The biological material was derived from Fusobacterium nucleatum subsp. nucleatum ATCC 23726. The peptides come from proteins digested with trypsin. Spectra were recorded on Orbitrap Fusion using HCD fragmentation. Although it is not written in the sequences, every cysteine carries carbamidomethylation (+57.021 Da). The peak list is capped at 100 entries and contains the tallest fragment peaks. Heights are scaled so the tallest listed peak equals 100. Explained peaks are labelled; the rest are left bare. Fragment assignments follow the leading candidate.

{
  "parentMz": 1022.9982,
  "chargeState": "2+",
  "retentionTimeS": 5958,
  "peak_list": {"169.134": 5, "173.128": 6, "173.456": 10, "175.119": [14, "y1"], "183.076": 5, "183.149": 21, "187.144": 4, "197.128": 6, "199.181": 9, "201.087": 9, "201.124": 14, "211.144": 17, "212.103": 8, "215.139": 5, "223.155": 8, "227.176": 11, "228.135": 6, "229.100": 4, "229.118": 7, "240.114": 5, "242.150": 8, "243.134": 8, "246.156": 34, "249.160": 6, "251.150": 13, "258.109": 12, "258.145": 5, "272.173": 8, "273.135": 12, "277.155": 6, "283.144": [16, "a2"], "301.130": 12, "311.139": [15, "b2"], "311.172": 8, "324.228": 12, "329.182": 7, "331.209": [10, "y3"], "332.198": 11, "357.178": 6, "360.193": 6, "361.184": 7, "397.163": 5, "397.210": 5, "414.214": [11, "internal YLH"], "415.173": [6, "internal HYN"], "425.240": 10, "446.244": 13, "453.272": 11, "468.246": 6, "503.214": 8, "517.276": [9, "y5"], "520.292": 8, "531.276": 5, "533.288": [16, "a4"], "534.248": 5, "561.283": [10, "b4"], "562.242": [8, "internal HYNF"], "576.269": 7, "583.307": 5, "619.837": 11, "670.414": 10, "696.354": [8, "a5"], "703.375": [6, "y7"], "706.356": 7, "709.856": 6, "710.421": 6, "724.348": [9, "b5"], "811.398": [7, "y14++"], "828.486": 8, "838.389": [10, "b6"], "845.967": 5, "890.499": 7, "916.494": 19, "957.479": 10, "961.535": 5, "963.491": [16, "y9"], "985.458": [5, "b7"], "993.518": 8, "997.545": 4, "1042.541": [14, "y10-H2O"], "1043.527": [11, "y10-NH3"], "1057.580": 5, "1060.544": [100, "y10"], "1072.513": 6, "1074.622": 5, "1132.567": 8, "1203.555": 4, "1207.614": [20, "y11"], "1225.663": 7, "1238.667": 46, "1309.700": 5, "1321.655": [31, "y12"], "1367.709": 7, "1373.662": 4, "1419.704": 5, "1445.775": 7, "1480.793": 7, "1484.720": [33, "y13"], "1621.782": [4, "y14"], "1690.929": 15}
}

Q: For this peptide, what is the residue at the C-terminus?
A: R (arginine).

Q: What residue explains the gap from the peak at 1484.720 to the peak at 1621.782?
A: The step is 137.062; histidine (H) has residue mass 137.059 and matches it.

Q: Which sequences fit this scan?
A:
1. FYLHYNFPPYSVGEVGR (confidence 0.99)

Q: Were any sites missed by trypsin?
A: There are none.

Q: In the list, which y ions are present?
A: y1, y3, y5, y7, y9, y10, y11, y12, y13 and y14.

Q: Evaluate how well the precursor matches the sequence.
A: m/z calculated: 1022.9994. Resulting error: -1.2 ppm.